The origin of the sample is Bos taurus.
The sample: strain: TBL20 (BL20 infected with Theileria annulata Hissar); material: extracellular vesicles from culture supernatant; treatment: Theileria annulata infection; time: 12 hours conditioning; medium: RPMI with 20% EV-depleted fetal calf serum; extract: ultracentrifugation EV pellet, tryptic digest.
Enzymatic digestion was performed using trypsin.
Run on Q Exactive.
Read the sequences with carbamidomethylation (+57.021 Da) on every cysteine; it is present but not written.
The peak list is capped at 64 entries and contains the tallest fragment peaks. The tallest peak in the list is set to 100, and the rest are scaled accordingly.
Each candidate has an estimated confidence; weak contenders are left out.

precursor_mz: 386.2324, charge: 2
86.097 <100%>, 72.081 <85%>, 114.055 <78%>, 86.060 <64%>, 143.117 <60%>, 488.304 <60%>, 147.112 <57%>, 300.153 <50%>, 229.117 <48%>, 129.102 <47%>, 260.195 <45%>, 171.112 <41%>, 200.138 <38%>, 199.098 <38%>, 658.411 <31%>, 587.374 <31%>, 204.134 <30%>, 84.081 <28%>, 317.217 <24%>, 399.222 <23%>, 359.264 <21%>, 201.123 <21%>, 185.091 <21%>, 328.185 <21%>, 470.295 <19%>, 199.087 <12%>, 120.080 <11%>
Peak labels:
| m/z | ion |
|---|---|
| 147.112 | y1 +K |
| 260.195 | y2 +L |
| 359.264 | y3 +V |
| 488.304 | y4 +E |
| 587.374 | y5 +V |
| 658.411 | y6 +A |
| 114.055 | b1 +(ac)-A |
| 185.091 | b2 +A |
| 129.102 | y1-H2O |
| 470.295 | y4-H2O |
| 86.060 | a1 |
| 143.117 | internal AV-CO |
| 171.112 | internal AV |
| 201.123 | internal VE-CO |
| 229.117 | internal VE |
| 300.153 | internal AVE |
| 328.185 | internal VEV |
| 399.222 | internal AVEV |
| 72.081 | Imm-V |
| 84.081 | Imm-K-NH3 |
| 86.097 | Imm-L/I |
Rank 1: (ac)-AAVEVLK (very strong, 99%)
Monoisotopic mass: 770.4538 Da; Mass error: -4.6 ppm; Explained intensity: 86%; Cleavages seen: 6 of 6; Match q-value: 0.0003; From protein: Phosphoribosylaminoimidazole carboxylase (PAICS, F1MN04); Location: 484-490; Organism: Bos taurus; Precursor neutral mass: 770.450 Da; Stretches of unproven order: none